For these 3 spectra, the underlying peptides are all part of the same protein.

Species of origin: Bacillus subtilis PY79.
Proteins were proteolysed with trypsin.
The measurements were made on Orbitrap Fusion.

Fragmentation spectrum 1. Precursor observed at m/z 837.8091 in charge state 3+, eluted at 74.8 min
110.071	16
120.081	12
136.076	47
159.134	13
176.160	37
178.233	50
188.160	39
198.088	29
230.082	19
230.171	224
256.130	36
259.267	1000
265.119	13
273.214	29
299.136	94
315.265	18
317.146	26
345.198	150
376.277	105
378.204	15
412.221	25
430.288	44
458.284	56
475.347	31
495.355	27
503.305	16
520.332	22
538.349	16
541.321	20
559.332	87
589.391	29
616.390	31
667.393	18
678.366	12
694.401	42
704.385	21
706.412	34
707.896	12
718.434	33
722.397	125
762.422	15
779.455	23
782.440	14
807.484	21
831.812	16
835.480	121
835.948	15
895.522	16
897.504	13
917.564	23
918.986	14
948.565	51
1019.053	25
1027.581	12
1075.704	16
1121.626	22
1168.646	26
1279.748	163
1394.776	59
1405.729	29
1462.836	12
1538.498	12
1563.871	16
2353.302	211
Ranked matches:
  (tmt)-DITYLLTEEEK(tmt)ENVK(tmt), 0.99
Marked peaks:
110.071	16 = none
120.081	12 = none
136.076	47 = Imm-Y
159.134	13 = none
176.160	37 = none
178.233	50 = none
188.160	39 = none
198.088	29 = none
230.082	19 = none
230.171	224 = intact tag
256.130	36 = none
259.267	1000 = none
265.119	13 = none
273.214	29 = none
299.136	94 = none
315.265	18 = none
317.146	26 = none
345.198	150 = b1
376.277	105 = y1
378.204	15 = int ITY
412.221	25 = none
430.288	44 = a2
458.284	56 = b2
475.347	31 = y2
495.355	27 = none
503.305	16 = none
520.332	22 = none
538.349	16 = y5^2
541.321	20 = b3-18
559.332	87 = b3
589.391	29 = y3
616.390	31 = none
667.393	18 = y7^2
678.366	12 = none
694.401	42 = a4
704.385	21 = b4-18
706.412	34 = none
707.896	12 = none
718.434	33 = y4
722.397	125 = b4
762.422	15 = none
779.455	23 = none
782.440	14 = y9^2
807.484	21 = a5
831.812	16 = parent-18^3
835.480	121 = b5
835.948	15 = none
895.522	16 = y11^2
897.504	13 = b11^2
917.564	23 = none
918.986	14 = none
948.565	51 = b6
1019.053	25 = b13^2
1027.581	12 = y13^2
1075.704	16 = none
1121.626	22 = none
1168.646	26 = none
1279.748	163 = none
1394.776	59 = none
1405.729	29 = none
1462.836	12 = y8
1538.498	12 = none
1563.871	16 = y9
2353.302	211 = none

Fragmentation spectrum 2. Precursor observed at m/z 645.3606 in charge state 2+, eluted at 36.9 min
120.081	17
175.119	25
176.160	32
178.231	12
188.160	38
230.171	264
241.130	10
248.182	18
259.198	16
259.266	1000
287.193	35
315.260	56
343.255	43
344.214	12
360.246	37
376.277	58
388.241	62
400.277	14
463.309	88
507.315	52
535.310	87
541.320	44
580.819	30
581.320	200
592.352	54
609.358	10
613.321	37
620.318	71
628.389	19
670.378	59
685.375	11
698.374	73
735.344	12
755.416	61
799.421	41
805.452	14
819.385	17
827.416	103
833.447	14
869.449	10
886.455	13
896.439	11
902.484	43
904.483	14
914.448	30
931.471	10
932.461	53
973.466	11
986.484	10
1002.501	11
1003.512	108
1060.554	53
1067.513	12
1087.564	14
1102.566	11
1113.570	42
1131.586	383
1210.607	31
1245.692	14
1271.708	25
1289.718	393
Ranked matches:
  (tmt)-GTFYESK(tmt), 0.99
Marked peaks:
120.081	17 = Imm-F
175.119	25 = none
176.160	32 = none
178.231	12 = none
188.160	38 = none
230.171	264 = intact tag
241.130	10 = none
248.182	18 = none
259.198	16 = a1
259.266	1000 = none
287.193	35 = b1
315.260	56 = none
343.255	43 = none
344.214	12 = none
360.246	37 = a2
376.277	58 = y1
388.241	62 = b2
400.277	14 = none
463.309	88 = y2
507.315	52 = a3
535.310	87 = b3
541.320	44 = none
580.819	30 = none
581.320	200 = none
592.352	54 = y3
609.358	10 = none
613.321	37 = none
620.318	71 = none
628.389	19 = none
670.378	59 = a4
685.375	11 = none
698.374	73 = b4
735.344	12 = none
755.416	61 = y4
799.421	41 = a5
805.452	14 = none
819.385	17 = none
827.416	103 = b5
833.447	14 = none
869.449	10 = none
886.455	13 = a6
896.439	11 = b6-18
902.484	43 = y5
904.483	14 = none
914.448	30 = b6
931.471	10 = none
932.461	53 = none
973.466	11 = none
986.484	10 = none
1002.501	11 = none
1003.512	108 = none
1060.554	53 = none
1067.513	12 = none
1087.564	14 = none
1102.566	11 = none
1113.570	42 = none
1131.586	383 = none
1210.607	31 = none
1245.692	14 = none
1271.708	25 = none
1289.718	393 = parent

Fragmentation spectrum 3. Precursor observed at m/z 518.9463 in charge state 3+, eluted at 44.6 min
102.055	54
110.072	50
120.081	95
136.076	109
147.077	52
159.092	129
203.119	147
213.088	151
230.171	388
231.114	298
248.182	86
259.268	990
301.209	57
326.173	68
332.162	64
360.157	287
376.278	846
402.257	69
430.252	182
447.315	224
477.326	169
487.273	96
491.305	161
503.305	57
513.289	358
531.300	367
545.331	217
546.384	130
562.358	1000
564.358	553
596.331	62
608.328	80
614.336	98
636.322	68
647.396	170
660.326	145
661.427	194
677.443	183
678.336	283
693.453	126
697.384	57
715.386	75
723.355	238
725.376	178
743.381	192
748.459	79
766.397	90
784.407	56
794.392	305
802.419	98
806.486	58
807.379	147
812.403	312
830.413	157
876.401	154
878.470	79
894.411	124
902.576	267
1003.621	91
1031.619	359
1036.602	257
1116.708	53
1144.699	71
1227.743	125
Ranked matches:
  (tmt)-AETM(ox)ESVWK(tmt), 0.99
Marked peaks:
102.055	54 = Imm-E
110.072	50 = none
120.081	95 = none
136.076	109 = none
147.077	52 = none
159.092	129 = Imm-W
203.119	147 = none
213.088	151 = none
230.171	388 = intact tag
231.114	298 = none
248.182	86 = none
259.268	990 = none
301.209	57 = b1
326.173	68 = none
332.162	64 = none
360.157	287 = none
376.278	846 = y1
402.257	69 = a2
430.252	182 = b2
447.315	224 = none
477.326	169 = none
487.273	96 = none
491.305	161 = none
503.305	57 = a3
513.289	358 = b3-18
531.300	367 = b3
545.331	217 = y2-17
546.384	130 = none
562.358	1000 = y2
564.358	553 = none
596.331	62 = none
608.328	80 = none
614.336	98 = b4-64
636.322	68 = none
647.396	170 = none
660.326	145 = b4-18
661.427	194 = y3
677.443	183 = none
678.336	283 = b4
693.453	126 = none
697.384	57 = none
715.386	75 = none
723.355	238 = none
725.376	178 = none
743.381	192 = b5-64
748.459	79 = y4
766.397	90 = none
784.407	56 = none
794.392	305 = none
802.419	98 = none
806.486	58 = none
807.379	147 = b5
812.403	312 = none
830.413	157 = b6-64
876.401	154 = b6-18
878.470	79 = none
894.411	124 = b6
902.576	267 = none
1003.621	91 = none
1031.619	359 = none
1036.602	257 = none
1116.708	53 = none
1144.699	71 = none
1227.743	125 = none

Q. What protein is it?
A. D-alanyl-D-alanine carboxypeptidase DacB (dacB, P35150).

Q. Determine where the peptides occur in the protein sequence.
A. AETMESVWK (195-203), GTFYESK (283-289), DITYLLTEEEKENVK (295-309).

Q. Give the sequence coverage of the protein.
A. Residue count: 31 covered of 382 total (8%).